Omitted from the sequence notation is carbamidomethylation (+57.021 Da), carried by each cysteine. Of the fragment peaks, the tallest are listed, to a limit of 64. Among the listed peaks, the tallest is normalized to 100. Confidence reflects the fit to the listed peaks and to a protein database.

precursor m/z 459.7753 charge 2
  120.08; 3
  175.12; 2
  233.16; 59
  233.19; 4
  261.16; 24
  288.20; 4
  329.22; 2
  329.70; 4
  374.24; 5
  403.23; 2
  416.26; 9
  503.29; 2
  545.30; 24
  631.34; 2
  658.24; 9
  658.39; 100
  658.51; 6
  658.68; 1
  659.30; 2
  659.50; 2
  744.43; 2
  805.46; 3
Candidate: LFLEQIR 0.99
Modifications: none
Precursor error: +2.8 ppm
Intensity explained: 91%
Bond coverage: 6 of 6
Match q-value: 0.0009
Precursor neutral mass: 917.536 Da
Residues the ladder does not order: none
Assigned peaks:
y1: 175.12
y2: 288.20
y3: 416.26
y4: 545.30
y5: 658.39
y5++: 329.70
y6: 805.46
y6++: 403.23
b2: 261.16
b3: 374.24
b4: 503.29
b5: 631.34
b6: 744.43
a2: 233.16
immonium F: 120.08

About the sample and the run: The sample derives from Mus musculus. The sample: genotype: humanized sickle cell disease (Townes); material: urinary exosomes. The protein sample was treated with trypsin for digestion. Instrument = LTQ Orbitrap; fragmentation = CID.